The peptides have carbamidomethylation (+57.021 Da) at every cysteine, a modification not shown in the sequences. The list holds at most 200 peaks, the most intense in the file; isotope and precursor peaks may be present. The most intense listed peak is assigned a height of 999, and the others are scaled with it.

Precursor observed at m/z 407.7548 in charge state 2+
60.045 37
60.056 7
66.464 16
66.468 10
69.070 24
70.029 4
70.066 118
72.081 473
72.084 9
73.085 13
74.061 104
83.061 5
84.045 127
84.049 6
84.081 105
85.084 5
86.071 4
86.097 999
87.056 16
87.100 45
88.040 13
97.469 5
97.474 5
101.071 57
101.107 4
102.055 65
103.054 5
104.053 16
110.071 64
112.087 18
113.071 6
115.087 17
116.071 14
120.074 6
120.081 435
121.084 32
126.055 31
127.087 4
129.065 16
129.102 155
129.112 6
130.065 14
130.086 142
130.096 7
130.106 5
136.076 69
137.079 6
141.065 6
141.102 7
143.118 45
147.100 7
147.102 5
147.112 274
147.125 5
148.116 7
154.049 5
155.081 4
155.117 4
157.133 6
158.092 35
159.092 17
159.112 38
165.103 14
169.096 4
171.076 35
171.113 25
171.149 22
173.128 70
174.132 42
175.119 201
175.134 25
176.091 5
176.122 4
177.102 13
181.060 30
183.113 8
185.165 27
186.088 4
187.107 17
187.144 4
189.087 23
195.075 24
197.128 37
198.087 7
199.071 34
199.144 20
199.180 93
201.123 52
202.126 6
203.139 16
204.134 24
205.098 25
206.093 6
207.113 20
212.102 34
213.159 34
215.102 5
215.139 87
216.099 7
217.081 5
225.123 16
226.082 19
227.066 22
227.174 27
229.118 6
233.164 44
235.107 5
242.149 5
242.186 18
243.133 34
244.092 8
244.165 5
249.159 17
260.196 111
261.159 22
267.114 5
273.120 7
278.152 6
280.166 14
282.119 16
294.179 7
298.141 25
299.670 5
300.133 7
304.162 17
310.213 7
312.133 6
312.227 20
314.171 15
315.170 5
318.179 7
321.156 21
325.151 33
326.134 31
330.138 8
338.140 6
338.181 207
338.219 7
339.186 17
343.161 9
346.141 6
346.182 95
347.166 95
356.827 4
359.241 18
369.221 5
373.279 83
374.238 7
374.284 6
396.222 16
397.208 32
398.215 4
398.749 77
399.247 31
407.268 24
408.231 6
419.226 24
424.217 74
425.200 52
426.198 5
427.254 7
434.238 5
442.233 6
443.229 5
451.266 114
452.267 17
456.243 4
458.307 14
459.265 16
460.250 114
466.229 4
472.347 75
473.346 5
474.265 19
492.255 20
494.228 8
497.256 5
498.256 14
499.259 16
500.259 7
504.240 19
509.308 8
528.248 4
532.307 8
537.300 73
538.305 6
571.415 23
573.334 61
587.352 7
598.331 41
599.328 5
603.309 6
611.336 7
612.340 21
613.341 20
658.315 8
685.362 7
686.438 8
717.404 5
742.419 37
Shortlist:
* QDVVLIK - very high
Modified residues: none
Theoretical neutral mass: 813.4960 Da
Precursor error: -1.2 ppm
Backbone bonds with an ion: 6 of 6
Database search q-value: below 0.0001
Order taken from the database: none
Ions assigned:
ion	m/z
y1	147.112
y2	260.196
y3	373.279
y4	472.347
y5	571.415
y6	686.438
b2	244.092
b3	343.161
y1-H2O	129.102
y1-NH3	130.086
y2-H2O	242.186
b2-H2O	226.082
b2-NH3	227.066
b3-H2O	325.151
b3-NH3	326.134
b4-H2O	424.217
b4-NH3	425.200
b5-H2O	537.300
a1	101.071
a2	216.099
precursor-H2O²⁺	398.749
internal VV-CO	171.149
internal VL-CO	185.165
internal DV-CO	187.107
internal VV	199.144
internal LI-CO	199.180
internal VL	213.159
internal DV	215.102
internal LI	227.174
internal VVL	312.227
internal DVV	314.171
internal DVVL	427.254
imm V	72.081
imm Q-NH3	84.045
imm K-NH3	84.081
imm L/I	86.097
imm D	88.040
imm K	101.107
imm V 13C	73.085
imm K-NH3 13C	85.084
imm L/I 13C	87.100
y1 13C	148.116
y3 13C	374.284
precursor-H2O²⁺ 13C	399.247
b5-H2O 13C	538.305

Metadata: Species of origin: Mus musculus. Recorded for this sample: genotype: wild type. Protease for the digest: trypsin. MS2 spectra: HCD, acquired on Q Exactive Plus.